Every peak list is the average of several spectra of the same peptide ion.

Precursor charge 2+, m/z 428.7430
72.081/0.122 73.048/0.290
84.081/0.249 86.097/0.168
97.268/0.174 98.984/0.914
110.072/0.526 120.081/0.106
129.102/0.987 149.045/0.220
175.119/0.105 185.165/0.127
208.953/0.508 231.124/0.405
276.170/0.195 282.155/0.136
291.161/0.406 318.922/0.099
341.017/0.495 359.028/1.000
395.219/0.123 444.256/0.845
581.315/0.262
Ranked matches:
* FKHPATR, probability 0.99
Molecular formula: C39H61N13O9; Monoisotopic mass: 855.4715 Da; Explained intensity: 35%; Species: Escherichia coli; Order taken from the database: F1-K2, P4-A5
Peak assignments:
72.081/0.122 [?] 73.048/0.290 [?]
84.081/0.249 [K-NH3 immonium] 86.097/0.168 [?]
97.268/0.174 [?] 98.984/0.914 [?]
110.072/0.526 [H immonium] 120.081/0.106 [F immonium]
129.102/0.987 [?] 149.045/0.220 [?]
175.119/0.105 [y1] 185.165/0.127 [?]
208.953/0.508 [?] 231.124/0.405 [?]
276.170/0.195 [b2] 282.155/0.136 [b5-H2O^2]
291.161/0.406 [b5^2] 318.922/0.099 [?]
341.017/0.495 [?] 359.028/1.000 [?]
395.219/0.123 [b3-H2O] 444.256/0.845 [y4]
581.315/0.262 [b5]

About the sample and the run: The sample was taken from Escherichia coli. MS2 fragmentation method: HCD.